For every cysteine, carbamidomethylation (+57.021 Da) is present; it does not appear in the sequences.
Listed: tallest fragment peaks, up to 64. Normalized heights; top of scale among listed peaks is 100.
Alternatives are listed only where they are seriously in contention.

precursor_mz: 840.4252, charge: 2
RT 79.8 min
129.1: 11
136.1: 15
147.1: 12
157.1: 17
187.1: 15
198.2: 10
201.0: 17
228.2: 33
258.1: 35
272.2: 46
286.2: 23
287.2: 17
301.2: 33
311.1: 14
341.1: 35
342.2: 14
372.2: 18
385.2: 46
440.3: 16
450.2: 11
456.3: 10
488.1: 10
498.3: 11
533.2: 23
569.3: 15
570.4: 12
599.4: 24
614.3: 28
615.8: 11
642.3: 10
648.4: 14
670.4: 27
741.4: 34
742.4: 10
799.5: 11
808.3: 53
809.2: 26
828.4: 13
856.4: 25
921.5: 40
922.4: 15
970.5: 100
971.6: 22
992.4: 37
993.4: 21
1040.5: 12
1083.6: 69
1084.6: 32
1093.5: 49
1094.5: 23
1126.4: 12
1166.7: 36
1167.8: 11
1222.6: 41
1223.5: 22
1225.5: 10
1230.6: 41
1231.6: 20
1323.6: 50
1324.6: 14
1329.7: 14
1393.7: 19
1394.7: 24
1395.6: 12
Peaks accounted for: 129.1 [b2]; 136.1 [immonium Y]; 157.1 [y1-H2O]; 198.2 [b3-H2O]; 272.2 [y2]; 287.2 [b4]; 385.2 [y3]; 450.2 [b5]; 498.3 [y4]; 599.4 [y5]; 615.8 [y11^2]; 670.4 [y6]; 741.4 [y7]; 742.4 [y7+i]; 856.4 [y8]; 970.5 [y9]; 971.6 [y9+i]; 992.4 [b10-H2O]; 993.4 [b10-H2O+i]; 1083.6 [y10]; 1084.6 [y10+i]; 1230.6 [y11]; 1231.6 [y11+i]; 1393.7 [y12]
Proposed sequence: AGSAYM[Oxidation]INDAATILPR (high, 99%)
Mods: oxidation on M6 | Molecular formula: C72H118N20O24S | Precursor error: +0.6 ppm | Intensity explained: 44% | Bonds covered: 12 of 15 | Measured neutral mass: 1678.836 Da | Termini: one end was not made by the enzyme | Order taken from the database: A1-G2, S3-A4, P15-R16

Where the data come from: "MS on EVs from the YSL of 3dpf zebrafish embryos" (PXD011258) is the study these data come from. The sample comes from Danio rerio. Recorded for this sample: material: extracellular vesicles. Protein digestion was performed with trypsin. Fragmentation: HCD; instrument: LTQ Orbitrap. Fragments were measured at unit resolution, so match them within 0.5 m/z.